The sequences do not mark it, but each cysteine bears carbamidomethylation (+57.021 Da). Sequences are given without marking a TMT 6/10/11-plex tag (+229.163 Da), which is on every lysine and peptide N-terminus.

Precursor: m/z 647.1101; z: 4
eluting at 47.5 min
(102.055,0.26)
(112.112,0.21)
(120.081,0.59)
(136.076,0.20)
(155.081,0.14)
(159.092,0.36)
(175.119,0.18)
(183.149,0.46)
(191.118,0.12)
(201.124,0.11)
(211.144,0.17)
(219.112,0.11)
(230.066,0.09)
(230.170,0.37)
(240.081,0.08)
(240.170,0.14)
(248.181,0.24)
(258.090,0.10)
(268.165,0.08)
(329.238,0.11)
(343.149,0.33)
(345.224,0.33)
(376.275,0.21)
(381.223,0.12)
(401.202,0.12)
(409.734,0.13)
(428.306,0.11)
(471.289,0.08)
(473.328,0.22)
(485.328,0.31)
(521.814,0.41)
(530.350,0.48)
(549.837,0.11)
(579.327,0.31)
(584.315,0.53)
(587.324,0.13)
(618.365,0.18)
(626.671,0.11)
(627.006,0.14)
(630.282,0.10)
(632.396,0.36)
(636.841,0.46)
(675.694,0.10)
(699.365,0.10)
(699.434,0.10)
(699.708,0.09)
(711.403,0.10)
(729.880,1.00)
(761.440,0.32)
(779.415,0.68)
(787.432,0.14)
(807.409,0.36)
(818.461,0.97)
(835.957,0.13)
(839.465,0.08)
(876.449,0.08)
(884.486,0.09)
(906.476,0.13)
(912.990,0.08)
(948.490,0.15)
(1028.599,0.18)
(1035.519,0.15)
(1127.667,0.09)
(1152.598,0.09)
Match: VVGFEGPIVWDDTKPGGTPR
P(correct): 99%
Also possible: nothing close
Calculated mass: 2584.4055 Da | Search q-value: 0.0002 | Protein match: GDP-L-fucose synthase (fcl, A0ABX6NF16) | Position in protein: 294-313 | Order not shown by the fragments: P15-P19
Ions assigned:
(102.055,0.26) = immonium E
(112.112,0.21) = ?
(120.081,0.59) = immonium F
(136.076,0.20) = ?
(155.081,0.14) = internal GP
(159.092,0.36) = immonium W
(175.119,0.18) = y1
(183.149,0.46) = internal PI-CO
(191.118,0.12) = ?
(201.124,0.11) = ?
(211.144,0.17) = internal PI
(219.112,0.11) = ?
(230.066,0.09) = ?
(230.170,0.37) = tag ion
(240.081,0.08) = ?
(240.170,0.14) = ?
(248.181,0.24) = ?
(258.090,0.10) = ?
(268.165,0.08) = internal GPI
(329.238,0.11) = b1
(343.149,0.33) = ?
(345.224,0.33) = ?
(376.275,0.21) = ?
(381.223,0.12) = ?
(401.202,0.12) = ?
(409.734,0.13) = ?
(428.306,0.11) = b2
(471.289,0.08) = y7 2+
(473.328,0.22) = ?
(485.328,0.31) = b3
(521.814,0.41) = y8 2+
(530.350,0.48) = ?
(549.837,0.11) = ?
(579.327,0.31) = y9 2+
(584.315,0.53) = y6
(587.324,0.13) = ?
(618.365,0.18) = ?
(626.671,0.11) = ?
(627.006,0.14) = ?
(630.282,0.10) = ?
(632.396,0.36) = b4
(636.841,0.46) = y10 2+
(675.694,0.10) = ?
(699.365,0.10) = ?
(699.434,0.10) = ?
(699.708,0.09) = ?
(711.403,0.10) = ?
(729.880,1.00) = y11 2+
(761.440,0.32) = b5
(779.415,0.68) = y12 2+
(787.432,0.14) = ?
(807.409,0.36) = ?
(818.461,0.97) = b6
(835.957,0.13) = y13 2+
(839.465,0.08) = ?
(876.449,0.08) = ?
(884.486,0.09) = y14 2+
(906.476,0.13) = ?
(912.990,0.08) = y15 2+
(948.490,0.15) = ?
(1028.599,0.18) = b8
(1035.519,0.15) = ?
(1127.667,0.09) = b9
(1152.598,0.09) = ?

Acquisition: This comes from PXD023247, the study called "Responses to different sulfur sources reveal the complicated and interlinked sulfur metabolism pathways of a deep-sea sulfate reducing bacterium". This sample is of Oceanidesulfovibrio marinus origin. Protein digestion was performed with trypsin. Instrument: Q Exactive Plus, HCD.